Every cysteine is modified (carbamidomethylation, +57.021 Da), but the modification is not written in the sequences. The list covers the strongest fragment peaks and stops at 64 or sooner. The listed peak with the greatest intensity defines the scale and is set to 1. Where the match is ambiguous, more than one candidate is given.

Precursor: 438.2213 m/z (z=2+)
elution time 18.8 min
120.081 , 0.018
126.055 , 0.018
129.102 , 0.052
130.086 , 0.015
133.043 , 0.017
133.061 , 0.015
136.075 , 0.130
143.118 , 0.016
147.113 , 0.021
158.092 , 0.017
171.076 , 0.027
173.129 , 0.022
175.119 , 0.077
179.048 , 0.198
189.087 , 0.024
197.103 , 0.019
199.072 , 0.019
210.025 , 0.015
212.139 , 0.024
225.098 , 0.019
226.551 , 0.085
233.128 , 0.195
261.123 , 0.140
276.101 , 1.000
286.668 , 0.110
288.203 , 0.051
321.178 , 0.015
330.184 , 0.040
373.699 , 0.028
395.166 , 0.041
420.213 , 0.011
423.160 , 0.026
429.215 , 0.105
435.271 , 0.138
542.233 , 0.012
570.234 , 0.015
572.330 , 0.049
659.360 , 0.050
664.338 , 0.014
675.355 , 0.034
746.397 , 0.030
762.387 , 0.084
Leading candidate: ESSHFLR
ID confidence: 99%
Modified residues: none | Molecular formula: C38H58N12O12 | Monoisotopic mass: 874.4297 Da | Mass error: -1.9 ppm | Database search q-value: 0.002 | Protein match: 8-oxoguanine DNA glycosylase/AP lyase (ogg, A0ABX5QQJ2) | Species: Fervidobacterium changbaicum | Observed mass: 874.428 Da | Residues the ladder does not order: none
Fragment annotation: 175.119 is y1 | 288.203 is y2 | 435.271 is y3 | 572.330 is y4 | 286.668 is y4(2+) | 659.360 is y5 | 330.184 is y5(2+) | 746.397 is y6 | 373.699 is y6(2+) | 158.092 is y1-NH3 | 321.178 is y5-H2O(2+) | 199.072 is b2-H2O | 423.160 is b4-H2O | 570.234 is b5-H2O | 189.087 is a2 | 429.215 is parent-H2O(2+) | 120.081 is imm(F)

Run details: Sample origin: Fervidobacterium changbaicum. Recorded for this sample: strain: CBS-1; genome: CP026721. Digestion protease: trypsin. Instrument = Orbitrap Exploris 480.